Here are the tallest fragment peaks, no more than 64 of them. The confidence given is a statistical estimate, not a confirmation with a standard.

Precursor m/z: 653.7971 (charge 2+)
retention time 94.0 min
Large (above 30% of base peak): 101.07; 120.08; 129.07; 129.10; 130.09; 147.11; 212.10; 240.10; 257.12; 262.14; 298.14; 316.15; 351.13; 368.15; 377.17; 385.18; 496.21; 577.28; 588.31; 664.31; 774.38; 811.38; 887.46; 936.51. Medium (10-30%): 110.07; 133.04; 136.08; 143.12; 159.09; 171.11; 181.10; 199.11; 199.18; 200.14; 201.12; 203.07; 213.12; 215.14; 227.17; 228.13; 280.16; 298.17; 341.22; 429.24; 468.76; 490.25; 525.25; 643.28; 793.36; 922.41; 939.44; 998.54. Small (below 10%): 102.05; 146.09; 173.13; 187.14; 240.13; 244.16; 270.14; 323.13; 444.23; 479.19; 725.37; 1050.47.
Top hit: (pyro)-QQQQFSSLDDK, confident, 99%
Elemental formula: C55H83N15O22 | Theoretical neutral mass: 1305.5837 Da | Precursor mass error: -3.1 ppm | Bonds covered: 9 of 10 | Protein's organism: Homo sapiens
Matched peaks:
147.11  y1
262.14  y2
377.17  y3
490.25  y4
577.28  y5
664.31  y6
811.38  y7
939.44  y8
240.10  b2
368.15  b3
496.21  b4
643.28  b5
129.10  y1-18
130.09  y1-17
793.36  y7-18
922.41  y8-17
1050.47  y9-17
525.25  y9-18^2
351.13  b3-17
479.19  b4-17
212.10  a2
173.13  SL-28 internal
201.12  SL internal
257.12  QQ internal
298.14  SLD-18 internal
316.15  SLD internal
385.18  QQQ internal
101.07  Q immonium
120.08  F immonium

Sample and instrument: The sample is from Homo sapiens. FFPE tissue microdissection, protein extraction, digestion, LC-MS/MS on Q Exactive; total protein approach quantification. Sample details: material: colorectal tissue, microdissected cells (FFPE); clinical group: normal mucosa. The proteins underwent trypsin digestion. The peptide ions were fragmented by HCD.